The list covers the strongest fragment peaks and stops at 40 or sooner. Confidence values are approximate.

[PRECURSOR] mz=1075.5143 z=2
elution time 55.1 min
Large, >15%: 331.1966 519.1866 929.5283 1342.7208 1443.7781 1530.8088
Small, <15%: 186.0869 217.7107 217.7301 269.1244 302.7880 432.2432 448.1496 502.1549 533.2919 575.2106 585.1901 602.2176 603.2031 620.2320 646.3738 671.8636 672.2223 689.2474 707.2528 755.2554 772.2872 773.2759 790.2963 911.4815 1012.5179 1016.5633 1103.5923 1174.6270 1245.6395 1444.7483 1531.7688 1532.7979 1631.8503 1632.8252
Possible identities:
  DSMNATSTPAASSPSVLTTPSK (99%)
Modified residues: none | Error: -3.2 ppm | Intensity explained: 77% | Bond coverage: 13 of 21 | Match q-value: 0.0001 | Protein: Protein HIRA (Hira, Q61666) | Residues: 536-557 | Precursor neutral mass: 2149.014 Da
Peak annotations: 186.0869 (NA internal), 331.1966 (y_3), 432.2432 (y_4), 448.1496 (b_4), 502.1549 (b_5-NH3), 519.1866 (b_5), 533.2919 (y_5), 602.2176 (b_6-H2O), 603.2031 (b_6-NH3), 620.2320 (b_6), 646.3738 (y_6), 671.8636 (y_14++), 689.2474 (b_7-H2O), 790.2963 (b_8-H2O), 929.5283 (y_9), 1016.5633 (y_10), 1103.5923 (y_11), 1174.6270 (y_12), 1342.7208 (y_14), 1443.7781 (y_15), 1530.8088 (y_16), 1631.8503 (y_17)

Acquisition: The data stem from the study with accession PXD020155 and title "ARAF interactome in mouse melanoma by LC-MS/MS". Species: Mus musculus. The sample: strain: NRAS-mutated mouse melanoma cells; material: cultured melanoma cells; medium: HAM F-12 with 10% fetal bovine serum; extract: anti-ARAF immunoprecipitation, on-bead tryptic digest. The peptides result from digestion with trypsin. Run on Q Exactive HF-X, fragmented with HCD.